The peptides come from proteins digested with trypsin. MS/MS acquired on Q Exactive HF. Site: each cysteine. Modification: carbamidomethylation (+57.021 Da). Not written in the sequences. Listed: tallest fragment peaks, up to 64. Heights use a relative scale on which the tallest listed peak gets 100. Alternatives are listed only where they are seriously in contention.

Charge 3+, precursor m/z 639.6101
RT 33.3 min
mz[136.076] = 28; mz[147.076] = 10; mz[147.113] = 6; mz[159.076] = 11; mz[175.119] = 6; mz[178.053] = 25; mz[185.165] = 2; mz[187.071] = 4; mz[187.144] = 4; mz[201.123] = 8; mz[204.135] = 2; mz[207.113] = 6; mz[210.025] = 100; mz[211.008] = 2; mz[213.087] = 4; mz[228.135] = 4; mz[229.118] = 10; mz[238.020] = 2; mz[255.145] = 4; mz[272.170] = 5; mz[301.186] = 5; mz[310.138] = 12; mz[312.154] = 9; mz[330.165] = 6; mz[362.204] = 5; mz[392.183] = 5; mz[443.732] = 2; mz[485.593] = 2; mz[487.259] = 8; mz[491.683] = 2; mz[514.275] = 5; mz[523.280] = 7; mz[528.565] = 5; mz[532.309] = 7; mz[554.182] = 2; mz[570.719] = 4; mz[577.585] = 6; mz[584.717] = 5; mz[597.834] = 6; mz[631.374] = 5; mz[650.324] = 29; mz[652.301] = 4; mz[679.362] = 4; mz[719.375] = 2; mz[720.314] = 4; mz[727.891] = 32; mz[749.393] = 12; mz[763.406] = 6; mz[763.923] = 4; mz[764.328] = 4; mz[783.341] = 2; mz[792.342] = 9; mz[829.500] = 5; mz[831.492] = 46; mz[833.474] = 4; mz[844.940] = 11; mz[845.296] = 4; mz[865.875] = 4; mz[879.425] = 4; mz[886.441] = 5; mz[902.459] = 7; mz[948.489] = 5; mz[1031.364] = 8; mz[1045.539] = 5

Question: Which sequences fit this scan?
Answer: {"DAFGSHDDADHVYNTPR": "confident"}

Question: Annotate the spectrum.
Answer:
- 650.324: y5+
- 136.076: imm Y
- 749.393: y6+
- 159.076: a2+
- 792.342: y14++
- 1031.364: b10+
- 487.259: y4+
- 175.119: y1+
- 577.585: y15+++
- 584.717: b11++
- 272.170: y2+
- 886.441: y7+
- 528.565: y14+++
- 720.314: y12++
- 845.296: b8+
- 255.145: y2-NH3+
- 865.875: y15++
- 187.071: b2+
- 443.732: y7++
- 783.341: y14-H2O++
Looks chimeric with: AYPDTTVVANTK/2 at m/z 640.33, with y1+ 147.113, y3+ 362.204, y5+ 532.309, y6+ 631.374, y8+ 833.474, y9+ 948.489